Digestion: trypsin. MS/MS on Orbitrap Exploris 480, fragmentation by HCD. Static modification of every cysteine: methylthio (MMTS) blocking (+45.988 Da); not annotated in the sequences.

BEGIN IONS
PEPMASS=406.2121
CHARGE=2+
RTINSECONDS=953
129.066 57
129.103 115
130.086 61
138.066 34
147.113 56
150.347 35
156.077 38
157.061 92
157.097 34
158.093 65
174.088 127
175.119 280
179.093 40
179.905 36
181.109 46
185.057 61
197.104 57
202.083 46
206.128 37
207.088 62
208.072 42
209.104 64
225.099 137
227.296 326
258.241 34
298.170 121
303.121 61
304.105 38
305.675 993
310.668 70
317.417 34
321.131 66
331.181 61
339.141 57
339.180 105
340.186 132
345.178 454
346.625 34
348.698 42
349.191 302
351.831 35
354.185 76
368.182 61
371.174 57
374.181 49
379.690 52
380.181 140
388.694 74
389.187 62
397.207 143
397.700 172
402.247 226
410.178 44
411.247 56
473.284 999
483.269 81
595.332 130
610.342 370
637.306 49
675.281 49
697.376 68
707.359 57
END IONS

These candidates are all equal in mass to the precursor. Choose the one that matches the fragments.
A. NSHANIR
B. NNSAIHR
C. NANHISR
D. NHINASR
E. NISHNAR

A, NSHANIR. b and y ion matches: 11 for A, 4 for B, 4 for C, 4 for D and 4 for E.

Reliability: 99%
Ions assigned:
y1-NH3+ 158.093
a2+ 174.088
y1+ 175.119
int(HA-CO) 181.109
b2-NH3+ 185.057
int(SH-CO) 197.104
b2+ 202.083
int(SH-H2O) 207.088
int(HA) 209.104
int(SH) 225.099
y5++ 305.675
b3-H2O+ 321.131
b3+ 339.141
y6-H2O++ 340.186
y6++ 349.191
precursor-H2O++ 397.207
precursor-NH3++ 397.700
y3+ 402.247
b4+ 410.178
y4+ 473.284
y5+ 610.342
b6+ 637.306
y6+ 697.376